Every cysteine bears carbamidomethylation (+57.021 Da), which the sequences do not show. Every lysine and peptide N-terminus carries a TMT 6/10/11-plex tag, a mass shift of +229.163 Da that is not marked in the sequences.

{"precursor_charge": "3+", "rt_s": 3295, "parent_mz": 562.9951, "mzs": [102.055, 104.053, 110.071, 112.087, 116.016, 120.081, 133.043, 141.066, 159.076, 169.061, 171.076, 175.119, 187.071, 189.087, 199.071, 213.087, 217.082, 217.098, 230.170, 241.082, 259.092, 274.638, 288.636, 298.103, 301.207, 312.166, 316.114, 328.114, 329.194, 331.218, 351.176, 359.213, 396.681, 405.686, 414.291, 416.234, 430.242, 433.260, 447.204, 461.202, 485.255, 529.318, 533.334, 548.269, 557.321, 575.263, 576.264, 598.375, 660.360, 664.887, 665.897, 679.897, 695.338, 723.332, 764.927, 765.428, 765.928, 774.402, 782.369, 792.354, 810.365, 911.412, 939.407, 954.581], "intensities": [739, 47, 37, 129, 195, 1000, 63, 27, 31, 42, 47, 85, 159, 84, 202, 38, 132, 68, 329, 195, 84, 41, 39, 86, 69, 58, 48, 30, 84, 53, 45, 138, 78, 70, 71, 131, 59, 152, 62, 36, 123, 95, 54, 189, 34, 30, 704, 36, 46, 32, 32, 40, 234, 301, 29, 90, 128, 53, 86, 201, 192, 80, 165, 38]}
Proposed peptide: EAVMNINKPGR
Match confidence: probable
Alternatives: none
Modified residues: only the fixed ones | Formula: C67[13C]8H129N19[15N]2O20S | Error: -1.1 ppm | Matched intensity: 24% | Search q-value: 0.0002 | Precursor neutral mass: 1685.963 Da | Order taken from the database: A2-V3, I6-K8, P9-G10
Annotated peaks:
175.119 y1
329.194 y3
664.887 y10(2+)
359.213 b1
529.318 b3
660.360 b4
774.402 b5
679.897 b8(2+)
312.166 y3-17
331.218 a1
557.321 precursor-17(3+)
102.055 Imm-E
104.053 Imm-M
112.087 Imm-R-17
230.170 cleaved tag

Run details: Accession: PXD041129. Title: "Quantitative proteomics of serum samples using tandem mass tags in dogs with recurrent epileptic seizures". This sample is of Canis lupus origin. Experimental condition: material: serum. Protein cleavage by trypsin. The peptides were measured on Q Exactive.